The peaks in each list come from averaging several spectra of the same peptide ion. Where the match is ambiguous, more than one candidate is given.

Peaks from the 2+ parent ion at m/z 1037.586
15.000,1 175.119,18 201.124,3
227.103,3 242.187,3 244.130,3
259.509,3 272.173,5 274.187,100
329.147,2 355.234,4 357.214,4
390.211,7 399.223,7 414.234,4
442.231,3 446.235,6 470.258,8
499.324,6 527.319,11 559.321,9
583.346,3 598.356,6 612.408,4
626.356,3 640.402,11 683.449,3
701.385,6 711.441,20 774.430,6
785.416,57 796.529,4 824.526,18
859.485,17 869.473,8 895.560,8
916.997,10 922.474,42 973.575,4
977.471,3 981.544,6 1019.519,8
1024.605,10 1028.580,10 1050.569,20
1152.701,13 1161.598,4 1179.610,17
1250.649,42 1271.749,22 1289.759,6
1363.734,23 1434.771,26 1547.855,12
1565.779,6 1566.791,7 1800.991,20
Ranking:
1. LKDGLLAIAEKHPEIGDVR (99%)
Matched intensity: 87%
Source protein: 4-aminobutyrate aminotransferase GabT (gabT, P22256)
Location: 331-349
Protein's organism: Escherichia coli
Order not shown by the fragments: L1-K2, P13-E14, G16-D17
Ions assigned: {"274.187": "y2", "785.416": "y7", "922.474": "y8", "1250.649": "y11", "1434.771": "y13", "1363.734": "y12", "1271.749": "b12-H2O", "1800.991": "b17", "1050.569": "y9", "711.441": "b7", "824.526": "b8", "175.119": "y1", "1179.610": "y10", "859.485": "y16 2+", "1152.701": "b11", "1547.855": "y14", "640.402": "b6", "527.319": "b5", "1024.605": "b10", "1028.580": "p-H2O 2+", "916.997": "y17 2+", "559.321": "y5", "895.560": "b9", "399.223": "int. DGLL", "446.235": "y4", "1289.759": "b12", "499.324": "a5", "774.430": "y14 2+", "612.408": "a6", "414.234": "b4", "355.234": "int. GLLA", "357.214": "b3", "1161.598": "y10-H2O", "796.529": "a8", "683.449": "a7", "242.187": "b2", "227.103": "int. PE", "244.130": "int. KD"}

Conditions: The biological material was derived from Escherichia coli. Frag. method: HCD.